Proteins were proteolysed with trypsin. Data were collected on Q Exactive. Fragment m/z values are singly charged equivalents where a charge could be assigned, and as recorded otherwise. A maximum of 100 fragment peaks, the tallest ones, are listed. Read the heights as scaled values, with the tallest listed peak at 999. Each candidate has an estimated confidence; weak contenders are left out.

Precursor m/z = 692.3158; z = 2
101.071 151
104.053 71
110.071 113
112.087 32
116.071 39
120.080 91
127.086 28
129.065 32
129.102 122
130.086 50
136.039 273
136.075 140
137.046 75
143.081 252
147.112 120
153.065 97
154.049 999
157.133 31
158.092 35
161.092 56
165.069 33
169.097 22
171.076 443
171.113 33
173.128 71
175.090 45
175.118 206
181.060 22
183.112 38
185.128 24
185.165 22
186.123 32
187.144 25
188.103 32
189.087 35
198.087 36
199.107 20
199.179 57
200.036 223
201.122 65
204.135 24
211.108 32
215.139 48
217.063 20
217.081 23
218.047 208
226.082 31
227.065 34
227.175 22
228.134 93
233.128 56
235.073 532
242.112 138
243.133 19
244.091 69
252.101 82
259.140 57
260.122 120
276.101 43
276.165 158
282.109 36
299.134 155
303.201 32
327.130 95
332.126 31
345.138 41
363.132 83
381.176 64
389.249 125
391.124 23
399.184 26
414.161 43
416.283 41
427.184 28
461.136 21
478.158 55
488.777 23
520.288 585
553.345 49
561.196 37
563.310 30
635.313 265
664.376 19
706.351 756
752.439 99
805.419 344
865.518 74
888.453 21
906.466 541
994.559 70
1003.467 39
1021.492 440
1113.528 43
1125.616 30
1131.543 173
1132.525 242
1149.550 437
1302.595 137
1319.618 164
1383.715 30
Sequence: SM[+15.9949]QDTVADMLTR
P(correct): 0.99
Formula: C54H94N16O22S2 | Theoretical neutral mass: 1382.6170 Da | Explained intensity: 57% | Backbone bonds with an ion: 10 of 11 | Order not fixed by the main ion series: S1-M2
Peak labels: y1 = 175.118 | y2 = 276.165 | y3 = 389.249 | y4 = 520.288 | y5 = 635.313 | y6 = 706.351 | y7 = 805.419 | y8 = 906.466 | y9 = 1021.492 | y10 = 1149.550 | b2 = 235.073 | b3 = 363.132 | b4 = 478.158 | y1-NH3 = 158.092 | y2-NH3 = 259.140 | y8-H2O = 888.453 | y10-H2O = 1131.543 | y10-NH3 = 1132.525 | b2-CH4SO = 171.076 | b2-H2O = 217.063 | b3-CH4SO = 299.134 | b4-CH4SO = 414.161 | b4-NH3 = 461.136 | b5-H2O = 561.196 | int. VA = 171.113 | int. TV-CO = 173.128 | int. TV-H2O = 183.112 | int. LT-CO = 187.144 | int. DT-CO = 189.087 | int. TV = 201.122 | int. LT = 215.139 | int. DT = 217.081 | int. QD = 244.091 | int. M[+15.9949]Q = 276.101 | int. QDT-H2O = 327.130 | int. QDT = 345.138 | int. M[+15.9949]QD = 391.124 | Q immonium = 101.071 | M immonium = 104.053 | R-NH3 immonium = 112.087